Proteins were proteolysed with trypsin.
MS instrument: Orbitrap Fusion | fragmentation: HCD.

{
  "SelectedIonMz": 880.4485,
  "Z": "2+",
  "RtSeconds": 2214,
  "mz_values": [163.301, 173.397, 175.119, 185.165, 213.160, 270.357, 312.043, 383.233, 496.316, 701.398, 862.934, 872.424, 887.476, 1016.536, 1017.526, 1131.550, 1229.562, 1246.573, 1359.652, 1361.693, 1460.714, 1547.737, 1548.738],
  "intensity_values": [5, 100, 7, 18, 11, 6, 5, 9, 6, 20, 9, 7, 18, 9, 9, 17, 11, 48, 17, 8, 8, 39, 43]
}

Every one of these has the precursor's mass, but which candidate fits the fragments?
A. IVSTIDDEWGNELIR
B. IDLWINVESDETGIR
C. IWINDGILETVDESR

A.

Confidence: high
Identified fragments:
m/z 1246.573: y(10)
m/z 1548.738: y(13)+i
m/z 1547.737: y(13)
m/z 701.398: y(6)
m/z 887.476: y(7)
m/z 185.165: a(2)
m/z 1359.652: y(11)
m/z 1131.550: y(9)
m/z 213.160: b(2)
m/z 1229.562: y(10)-NH3
m/z 383.233: b(4)-H2O
m/z 1460.714: y(12)
m/z 175.119: y(1)
m/z 496.316: b(5)-H2O